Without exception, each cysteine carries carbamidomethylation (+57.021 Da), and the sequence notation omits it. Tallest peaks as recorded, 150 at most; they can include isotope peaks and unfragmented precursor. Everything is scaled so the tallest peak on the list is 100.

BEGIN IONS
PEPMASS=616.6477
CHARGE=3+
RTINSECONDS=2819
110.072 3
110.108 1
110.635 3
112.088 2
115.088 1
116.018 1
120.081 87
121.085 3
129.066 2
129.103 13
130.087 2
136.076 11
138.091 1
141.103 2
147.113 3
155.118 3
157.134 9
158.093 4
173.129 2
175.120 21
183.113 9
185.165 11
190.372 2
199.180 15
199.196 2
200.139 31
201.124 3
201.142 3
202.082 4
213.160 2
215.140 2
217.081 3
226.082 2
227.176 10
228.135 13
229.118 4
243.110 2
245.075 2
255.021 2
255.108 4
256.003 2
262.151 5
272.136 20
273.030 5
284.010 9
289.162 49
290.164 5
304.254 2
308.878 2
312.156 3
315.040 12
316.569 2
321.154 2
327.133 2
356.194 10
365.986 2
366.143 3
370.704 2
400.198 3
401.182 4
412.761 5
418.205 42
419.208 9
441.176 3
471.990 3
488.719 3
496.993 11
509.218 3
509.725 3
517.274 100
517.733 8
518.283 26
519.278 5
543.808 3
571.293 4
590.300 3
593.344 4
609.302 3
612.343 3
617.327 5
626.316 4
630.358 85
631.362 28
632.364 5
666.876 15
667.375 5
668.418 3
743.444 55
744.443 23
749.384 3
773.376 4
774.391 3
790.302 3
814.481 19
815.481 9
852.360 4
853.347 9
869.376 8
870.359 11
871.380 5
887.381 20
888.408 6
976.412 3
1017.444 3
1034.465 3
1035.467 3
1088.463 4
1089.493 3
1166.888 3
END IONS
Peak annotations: imm(R-NH3) at 112.088; imm(F) at 120.081; imm(F) isotope at 121.085; y1-NH3 at 158.093; y1 at 175.120; int LV-CO at 185.165; int LL-CO at 199.180; a2 at 200.139; int VE-CO at 201.124; a2 isotope at 201.142; int SN at 202.082; int LV at 213.160; int TD at 217.081; int LL at 227.176; b2 at 228.135; int VE at 229.118; int QN at 243.110; y2-NH3 at 272.136; y2 at 289.162; y2 isotope at 290.164; b3 at 356.194; y3-H2O at 400.198; y3-NH3 at 401.182; y3 at 418.205; y3 isotope at 419.208; y4 at 517.274; y4 isotope at 518.283; y5-H2O at 612.343; y5 at 630.358; y5 isotope at 631.362; y5 2nd isotope at 632.364; y6 at 743.444; y6 isotope at 744.443; y7 at 814.481; y7 isotope at 815.481; b8-H2O at 869.376; b8-NH3 at 870.359; b8 at 887.381; b9 at 1034.465; b9 isotope at 1035.467; b10-NH3 at 1088.463
Suggested sequence: NLQNTDSNFALLVENR, 99%
Modified residues: none
Elemental formula: C78H126N24O28
Monoisotopic mass: 1846.9173 Da
Precursor mass error: +2.1 ppm
From protein: Proteasome assembly chaperone 4 (PSMG4, Q5JS54)
Taxon: Homo sapiens
Stretches of unproven order: N1-L2, N4-N8

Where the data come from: Species of origin: Homo sapiens. MS2 fragmentation method: HCD.